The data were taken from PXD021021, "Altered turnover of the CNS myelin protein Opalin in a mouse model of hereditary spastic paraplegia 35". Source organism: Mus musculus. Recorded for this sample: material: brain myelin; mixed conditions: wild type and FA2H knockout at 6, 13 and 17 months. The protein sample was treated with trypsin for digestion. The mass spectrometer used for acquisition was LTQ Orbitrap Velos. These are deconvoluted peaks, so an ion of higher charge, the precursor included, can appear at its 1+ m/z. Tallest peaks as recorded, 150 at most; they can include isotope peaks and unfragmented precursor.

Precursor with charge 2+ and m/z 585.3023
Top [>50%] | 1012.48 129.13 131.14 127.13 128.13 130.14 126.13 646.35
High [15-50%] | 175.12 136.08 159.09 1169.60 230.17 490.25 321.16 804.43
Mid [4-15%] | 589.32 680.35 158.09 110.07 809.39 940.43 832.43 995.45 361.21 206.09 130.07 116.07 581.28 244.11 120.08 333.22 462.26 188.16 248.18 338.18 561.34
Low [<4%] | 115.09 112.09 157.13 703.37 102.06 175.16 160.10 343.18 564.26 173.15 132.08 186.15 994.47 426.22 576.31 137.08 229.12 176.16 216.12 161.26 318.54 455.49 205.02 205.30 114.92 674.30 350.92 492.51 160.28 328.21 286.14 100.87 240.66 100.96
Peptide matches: {"(+229.16)-MEVGWYR": "99%"}
Formula: C51[13C]4H81N12[15N]O13S
Calculated monoisotopic mass: 1168.5902 Da
Explained intensity: 79%
Species: Mus musculus
Observed mass: 1168.590 Da
Termini: one end was not made by the enzyme
What each peak is:
- 175.12: y1 +R
- 338.18: y2 +Y
- 581.28: y4 +GW
- 680.35: y5 +V
- 809.39: y6 +E
- 361.21: b1 +(+229.16)-M
- 490.25: b2 +E
- 589.32: b3 +V
- 646.35: b4 +G
- 832.43: b5 +W
- 158.09: y1-NH3
- 321.16: y2-NH3
- 564.26: y4-NH3
- 333.22: a1
- 462.26: a2
- 804.43: a5
- 1169.60: precursor
- 216.12: int. GW-CO
- 229.12: int. EV
- 244.11: int. GW
- 343.18: int. VGW
- 102.06: imm(E)
- 112.09: imm(R-NH3)
- 136.08: imm(Y)
- 159.09: imm(W)
- 230.17: whole tag
- 126.13: reporter
- 127.13: reporter
- 128.13: reporter
- 129.13: reporter
- 130.14: reporter
- 131.14: reporter
- 137.08: imm(Y) isotope
- 160.10: imm(W) isotope